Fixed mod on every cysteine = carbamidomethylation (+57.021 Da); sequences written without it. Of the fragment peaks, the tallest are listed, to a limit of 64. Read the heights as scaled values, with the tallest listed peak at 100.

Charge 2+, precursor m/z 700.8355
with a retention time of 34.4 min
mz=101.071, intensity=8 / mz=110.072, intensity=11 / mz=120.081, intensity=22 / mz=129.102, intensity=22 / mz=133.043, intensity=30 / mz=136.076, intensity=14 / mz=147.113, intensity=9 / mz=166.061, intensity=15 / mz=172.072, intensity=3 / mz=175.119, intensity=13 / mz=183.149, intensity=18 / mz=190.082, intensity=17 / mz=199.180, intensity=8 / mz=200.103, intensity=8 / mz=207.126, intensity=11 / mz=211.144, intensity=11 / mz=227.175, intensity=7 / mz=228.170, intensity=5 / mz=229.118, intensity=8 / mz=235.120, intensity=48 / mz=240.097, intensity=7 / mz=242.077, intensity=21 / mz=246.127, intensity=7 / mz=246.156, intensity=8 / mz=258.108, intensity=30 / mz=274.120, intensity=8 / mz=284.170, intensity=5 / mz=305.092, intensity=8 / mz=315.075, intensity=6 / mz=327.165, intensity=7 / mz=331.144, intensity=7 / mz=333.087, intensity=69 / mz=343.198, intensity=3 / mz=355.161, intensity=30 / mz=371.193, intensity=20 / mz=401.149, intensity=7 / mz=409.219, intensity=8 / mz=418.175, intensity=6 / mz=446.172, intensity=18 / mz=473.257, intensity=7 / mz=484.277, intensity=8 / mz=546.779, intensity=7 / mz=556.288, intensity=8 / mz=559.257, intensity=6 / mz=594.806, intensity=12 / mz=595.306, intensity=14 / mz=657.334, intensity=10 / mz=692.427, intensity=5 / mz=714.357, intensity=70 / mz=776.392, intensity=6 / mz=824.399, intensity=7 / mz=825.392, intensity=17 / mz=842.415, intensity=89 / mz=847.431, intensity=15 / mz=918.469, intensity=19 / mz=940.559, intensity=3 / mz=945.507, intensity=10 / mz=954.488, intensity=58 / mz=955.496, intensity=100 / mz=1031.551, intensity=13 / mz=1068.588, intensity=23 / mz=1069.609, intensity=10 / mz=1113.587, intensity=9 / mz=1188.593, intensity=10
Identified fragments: y8 at 955.496 | y7 at 842.415 | y6 at 714.357 | b3 at 333.087 | immonium C(cam) at 133.043 | y9 at 1068.588 | immonium F at 120.081 | b4 at 446.172 | y7-NH3 at 825.392 | immonium Y at 136.076 | y1 at 175.119 | y5 at 657.334 | y4 at 556.288 | y2 at 246.156 | a3 at 305.092 | LL-CO internal at 199.180 | immonium Q at 101.071 | y3 at 409.219 | CL internal at 274.120 | y7-H2O at 824.399 | CL-CO internal at 246.127 | LL internal at 227.175 | GCL internal at 331.144 | a4 at 418.175 | b5 at 559.257 | b3-H2O at 315.075
Likeliest peptide: DGCLLQGTFYAR
Match confidence: 99%
Modified residues: only the fixed ones
Intensity explained: 52%
Organism: Homo sapiens
Order not shown by the fragments: D1-C3

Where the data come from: Sample: Homo sapiens. Sample details: run type: fraction series; strain: MHCC97H; material: cells; health: hepatocellular carcinoma; method: Q Exactive, data-dependent LC-MS/MS; fraction: fraction 7. Fragmentation technique: HCD.